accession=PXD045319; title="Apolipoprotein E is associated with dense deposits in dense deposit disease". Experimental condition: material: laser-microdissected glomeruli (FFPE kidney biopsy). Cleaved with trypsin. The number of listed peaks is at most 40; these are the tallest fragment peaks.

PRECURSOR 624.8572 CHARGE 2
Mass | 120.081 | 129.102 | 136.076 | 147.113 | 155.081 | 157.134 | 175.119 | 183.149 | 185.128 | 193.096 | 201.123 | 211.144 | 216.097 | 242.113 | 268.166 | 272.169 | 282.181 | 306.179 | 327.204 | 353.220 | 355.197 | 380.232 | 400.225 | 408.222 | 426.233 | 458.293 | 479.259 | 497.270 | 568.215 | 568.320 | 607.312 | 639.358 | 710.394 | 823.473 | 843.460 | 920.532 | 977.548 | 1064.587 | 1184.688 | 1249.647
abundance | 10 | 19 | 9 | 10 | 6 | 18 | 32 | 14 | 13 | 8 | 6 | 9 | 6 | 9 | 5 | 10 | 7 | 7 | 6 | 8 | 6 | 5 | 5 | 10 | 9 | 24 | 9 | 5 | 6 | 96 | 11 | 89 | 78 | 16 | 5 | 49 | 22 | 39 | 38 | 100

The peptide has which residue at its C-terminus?
Arginine (R).

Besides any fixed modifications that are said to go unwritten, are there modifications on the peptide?
No modification to report.

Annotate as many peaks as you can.
y5: 568.32
y6: 639.36
y7: 710.39
y9: 920.53
y11: 1064.59
y1: 175.12
b11: 977.55
a2: 157.13
y8: 823.47
internal-PL-CO: 183.15
b2: 185.13
y2: 272.17
b5-H2O: 408.22
b5: 426.23
internal-PL: 211.14
internal-SGP: 242.11
internal-PLAA: 353.22
internal-PLA: 282.18
internal-ASG: 216.10
internal-GP: 155.08
internal-SGPL: 355.20
y3: 400.23
internal-GPL: 268.17

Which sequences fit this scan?
LASGPLAAPAQPR 99%

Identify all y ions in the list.
y1, y2, y3, y5, y6, y7, y8, y9 and y11.

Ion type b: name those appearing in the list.
b2, b5 and b11.